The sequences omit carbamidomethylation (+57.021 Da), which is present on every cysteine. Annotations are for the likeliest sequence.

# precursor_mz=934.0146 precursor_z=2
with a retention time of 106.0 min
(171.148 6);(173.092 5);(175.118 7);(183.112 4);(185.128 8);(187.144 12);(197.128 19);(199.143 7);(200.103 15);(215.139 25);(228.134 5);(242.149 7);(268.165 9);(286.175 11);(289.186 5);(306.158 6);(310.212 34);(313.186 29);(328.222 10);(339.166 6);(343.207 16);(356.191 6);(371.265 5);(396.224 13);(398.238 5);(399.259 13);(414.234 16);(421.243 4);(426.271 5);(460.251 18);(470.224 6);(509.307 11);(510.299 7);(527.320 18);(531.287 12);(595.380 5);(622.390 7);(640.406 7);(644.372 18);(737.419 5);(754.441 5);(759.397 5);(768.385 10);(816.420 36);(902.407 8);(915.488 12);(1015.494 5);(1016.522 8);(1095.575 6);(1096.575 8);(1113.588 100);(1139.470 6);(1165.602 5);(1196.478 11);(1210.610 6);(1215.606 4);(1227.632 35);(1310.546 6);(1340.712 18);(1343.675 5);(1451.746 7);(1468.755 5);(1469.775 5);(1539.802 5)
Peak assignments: 185.13 internal-LA, 187.14 a2, 197.13 b2-H2O, 200.10 internal-AQ, 215.14 b2, 228.13 internal-LN, 242.15 internal-QL, 268.17 internal-TLA-H2O, 286.18 internal-TLA, 289.19 y3, 310.21 b3-H2O, 313.19 internal-LAQ, 328.22 b3, 356.19 internal-QLN, 371.27 a4, 399.26 b4, 414.23 internal-TLAQ, 426.27 internal-LAQL, 460.25 y5, 470.22 internal-PTVGD, 509.31 b5-H2O, 527.32 b5, 531.29 y6, 622.39 b6-H2O, 640.41 b6, 644.37 y7, 737.42 b7-NH3, 754.44 b7, 759.40 y8, 816.42 y9, 915.49 y10, 1095.58 y12-H2O, 1113.59 y12, 1210.61 y13-NH3, 1227.63 y13, 1340.71 y14, 1451.75 y15-NH3, 1539.80 y16
Possible identities:
- ITLAQLNPTVGDLAGNAAK (almost certain)
Molecular formula: C81H139N23O27 | Precursor mass error: -3.4 ppm | Intensity explained: 76% | Bonds covered: 13 of 18 | Protein's organism: Ruegeria pomeroyi | Measured neutral mass: 1866.015 Da | Order not shown by the fragments: I1-T2, P8-T9, G15-N16, A17-K19
Likely interfering peptide: AADPGIQSLLGMQGADPAR [z=2] - 175.12 y1, 343.21 y3, 1015.49 y10, 1215.61 y12, 1343.68 y13

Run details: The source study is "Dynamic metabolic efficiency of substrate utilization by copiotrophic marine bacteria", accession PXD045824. Species in the dataset: Alteromonas macleodii and Ruegeria pomeroyi DSS-3. Conditions of this sample: strain: DSS-3; material: cells; medium: acetate. Digested with trypsin. Which instrument? Orbitrap Fusion.